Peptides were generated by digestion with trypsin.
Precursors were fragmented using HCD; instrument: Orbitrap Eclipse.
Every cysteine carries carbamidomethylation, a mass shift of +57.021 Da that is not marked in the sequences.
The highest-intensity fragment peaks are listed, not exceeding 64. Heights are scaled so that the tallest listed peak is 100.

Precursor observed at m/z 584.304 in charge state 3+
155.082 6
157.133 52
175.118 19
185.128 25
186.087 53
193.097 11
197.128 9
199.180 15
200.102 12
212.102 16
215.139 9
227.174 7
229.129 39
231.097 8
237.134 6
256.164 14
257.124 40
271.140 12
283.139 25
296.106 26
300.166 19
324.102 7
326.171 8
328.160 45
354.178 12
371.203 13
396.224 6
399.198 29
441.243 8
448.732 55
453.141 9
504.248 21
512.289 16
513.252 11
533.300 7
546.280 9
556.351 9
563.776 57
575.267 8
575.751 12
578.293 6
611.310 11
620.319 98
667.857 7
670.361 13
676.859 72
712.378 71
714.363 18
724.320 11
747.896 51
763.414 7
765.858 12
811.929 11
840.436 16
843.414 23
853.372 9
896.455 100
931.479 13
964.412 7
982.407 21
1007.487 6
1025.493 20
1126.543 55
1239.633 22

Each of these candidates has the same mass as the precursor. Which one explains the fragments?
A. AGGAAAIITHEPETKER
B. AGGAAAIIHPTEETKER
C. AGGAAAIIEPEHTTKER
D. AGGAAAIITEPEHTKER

Answer: D

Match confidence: 99%
Fragment assignments:
157.133  int(AI-CO)
175.118  y1+
185.128  int(AI)
186.087  b3+
197.128  int(IT-H2O)
199.180  int(II-CO)
200.102  int(GAA)
215.139  int(IT)
227.174  int(II)
229.129  a4+
231.097  int(TE)
256.164  int(AAI)
257.124  b4+
271.140  int(GAAA)
300.166  a5+
328.160  b5+
371.203  a6+
399.198  b6+
448.732  y7++
504.248  y8-H2O++
513.252  y8++
533.300  y4+
563.776  y9++
611.310  y10-H2O++
620.319  y10++
667.857  y11-H2O++
670.361  y5+
676.859  y11++
712.378  y12++
747.896  y13++
811.929  y15++
840.436  y16++
896.455  y7+
1007.487  y8-H2O+
1025.493  y8+
1126.543  y9+
1239.633  y10+